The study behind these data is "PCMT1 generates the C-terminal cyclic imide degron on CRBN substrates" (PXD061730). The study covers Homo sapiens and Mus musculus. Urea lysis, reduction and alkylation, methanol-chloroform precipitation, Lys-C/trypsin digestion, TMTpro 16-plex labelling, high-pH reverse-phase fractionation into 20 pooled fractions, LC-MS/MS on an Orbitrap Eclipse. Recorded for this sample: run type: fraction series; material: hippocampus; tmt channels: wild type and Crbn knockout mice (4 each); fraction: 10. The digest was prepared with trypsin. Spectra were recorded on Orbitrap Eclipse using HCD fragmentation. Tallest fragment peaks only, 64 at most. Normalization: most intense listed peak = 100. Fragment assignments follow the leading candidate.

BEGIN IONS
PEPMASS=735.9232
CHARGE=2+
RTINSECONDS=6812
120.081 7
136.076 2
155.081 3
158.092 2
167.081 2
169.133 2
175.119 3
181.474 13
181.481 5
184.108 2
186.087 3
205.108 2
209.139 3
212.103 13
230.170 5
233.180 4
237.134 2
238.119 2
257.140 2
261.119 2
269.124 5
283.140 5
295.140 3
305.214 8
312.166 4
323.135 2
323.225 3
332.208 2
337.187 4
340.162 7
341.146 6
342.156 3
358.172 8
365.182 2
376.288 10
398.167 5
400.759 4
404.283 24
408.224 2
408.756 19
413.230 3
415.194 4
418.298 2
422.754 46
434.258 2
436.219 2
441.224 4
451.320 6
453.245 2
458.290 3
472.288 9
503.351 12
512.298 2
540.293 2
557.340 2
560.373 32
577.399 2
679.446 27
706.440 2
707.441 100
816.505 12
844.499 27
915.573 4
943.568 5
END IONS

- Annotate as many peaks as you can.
  261.119 y3+ +NAG
358.172 y4+ +P
415.194 y5+ +G
404.283 b1+ +(tmtpro)-V
503.351 b2+ +V
560.373 b3+ +G
707.441 b4+ +F
844.499 b5+ +H
943.568 b6+ +V
472.288 b6++
557.340 b8++ +LG
340.162 y4-H2O+
341.146 y4-NH3+
398.167 y5-NH3+
376.288 a1+
679.446 a4+
816.505 a5+
915.573 a6+
155.081 int GP
158.092 int NA-CO
184.108 int PN-CO
186.087 int NA
209.139 int HV-CO
212.103 int PN
237.134 int HV
269.124 int GPN
283.140 int PNA
342.156 int GFH
441.224 int VGFH
120.081 imm(F)
305.214 tag ion

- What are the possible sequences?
  #1 (tmtpro)-VVGFHVLGPNAG - secure

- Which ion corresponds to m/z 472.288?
  Peak at m/z 472.288, assigned b6++: the first 6 residues (VVGFHV), charge 2+.